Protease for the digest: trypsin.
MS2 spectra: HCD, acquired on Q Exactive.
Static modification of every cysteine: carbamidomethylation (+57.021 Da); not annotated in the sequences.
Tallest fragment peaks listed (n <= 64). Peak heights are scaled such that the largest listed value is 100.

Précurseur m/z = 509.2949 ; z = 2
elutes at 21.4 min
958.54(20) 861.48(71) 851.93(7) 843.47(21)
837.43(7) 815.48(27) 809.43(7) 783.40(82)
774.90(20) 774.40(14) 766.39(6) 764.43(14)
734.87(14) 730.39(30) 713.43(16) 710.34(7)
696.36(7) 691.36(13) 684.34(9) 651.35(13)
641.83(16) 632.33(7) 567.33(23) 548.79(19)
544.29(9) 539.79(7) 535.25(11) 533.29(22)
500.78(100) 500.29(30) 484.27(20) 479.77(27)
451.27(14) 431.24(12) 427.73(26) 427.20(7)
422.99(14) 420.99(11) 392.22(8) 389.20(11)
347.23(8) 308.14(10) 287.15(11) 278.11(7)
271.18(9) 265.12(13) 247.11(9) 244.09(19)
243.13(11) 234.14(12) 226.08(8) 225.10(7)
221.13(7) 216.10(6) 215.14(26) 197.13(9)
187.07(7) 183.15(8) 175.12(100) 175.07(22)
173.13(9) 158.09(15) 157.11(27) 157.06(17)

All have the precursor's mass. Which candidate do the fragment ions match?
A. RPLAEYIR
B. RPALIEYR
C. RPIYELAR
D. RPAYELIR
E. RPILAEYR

Answer: A
Matches (b and y ions) = 9 for A, 5 for B, 6 for C, 6 for D and 6 for E.

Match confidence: 0.99
Annotated peaks:
* 157.11 = y1-H2O
* 158.09 = y1-NH3
* 175.12 = y1
* 271.18 = y2-NH3
* 431.24 = y7(2+)
* 451.27 = y3
* 500.29 = p-H2O(2+)
* 500.78 = p-NH3(2+)
* 567.33 = b5
* 651.35 = y5
* 730.39 = b6
* 764.43 = y6
* 815.48 = a7
* 843.47 = b7
* 861.48 = y7